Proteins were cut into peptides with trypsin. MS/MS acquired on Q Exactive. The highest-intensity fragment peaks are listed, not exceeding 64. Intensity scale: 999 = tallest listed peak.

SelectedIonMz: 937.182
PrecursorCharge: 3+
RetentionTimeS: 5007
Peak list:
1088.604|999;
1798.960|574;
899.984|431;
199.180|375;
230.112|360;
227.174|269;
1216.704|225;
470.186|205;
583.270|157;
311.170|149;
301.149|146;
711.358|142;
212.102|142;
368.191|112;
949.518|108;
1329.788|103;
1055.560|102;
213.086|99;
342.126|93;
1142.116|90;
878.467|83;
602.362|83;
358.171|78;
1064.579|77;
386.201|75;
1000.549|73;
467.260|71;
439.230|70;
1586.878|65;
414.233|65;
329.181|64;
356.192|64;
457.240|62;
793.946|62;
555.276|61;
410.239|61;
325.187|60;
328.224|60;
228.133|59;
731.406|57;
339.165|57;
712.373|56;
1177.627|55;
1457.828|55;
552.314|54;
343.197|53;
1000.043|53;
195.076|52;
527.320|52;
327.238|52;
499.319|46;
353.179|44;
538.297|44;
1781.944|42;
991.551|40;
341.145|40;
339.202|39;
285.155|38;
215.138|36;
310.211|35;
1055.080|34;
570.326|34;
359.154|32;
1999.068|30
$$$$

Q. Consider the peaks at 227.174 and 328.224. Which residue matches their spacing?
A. The residue matching the gap of 101.050 is threonine (T), residue mass 101.048.

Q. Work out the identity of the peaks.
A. 602.362 = y5, 731.406 = y6, 878.467 = y7, 991.551 = y8, 1088.604 = y9, 1216.704 = y10, 1329.788 = y11, 1457.828 = y12, 1586.878 = y13, 793.946 = y13^2+, 1798.960 = y15, 899.984 = y15^2+, 949.518 = y16^2+, 1999.068 = y17, 1000.043 = y17^2+, 1142.116 = y20^2+, 1177.627 = y21^2+, 227.174 = b2, 328.224 = b3, 527.320 = b5, 1781.944 = y15-NH3, 1055.080 = y18-H2O^2+, 1055.560 = y18-NH3^2+, 310.211 = b3-H2O, 199.180 = a2, 499.319 = a5, 212.102 = int. TQ-H2O, 213.086 = int. PD, 215.138 = int. IT, 228.133 = int. VQ, 230.112 = int. TQ, 285.155 = int. GVQ, 301.149 = int. TQA, 311.170 = int. VQT-H2O, 325.187 = int. ITQ-H2O, 329.181 = int. VQT, 342.126 = int. PDE, 343.197 = int. ITQ, 356.192 = int. QAGV, 358.171 = int. TQAG, 386.201 = int. GVQT, 414.233 = int. ITQA, 470.186 = int. PDEQ, 583.270 = int. PDEQL, 1000.549 = y17^2+ iso1

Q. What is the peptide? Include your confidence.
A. LITQAGVQTVPDEQLKPLFESQVIR, probability 0.99

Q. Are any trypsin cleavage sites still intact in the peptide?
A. Missed cleavages: none.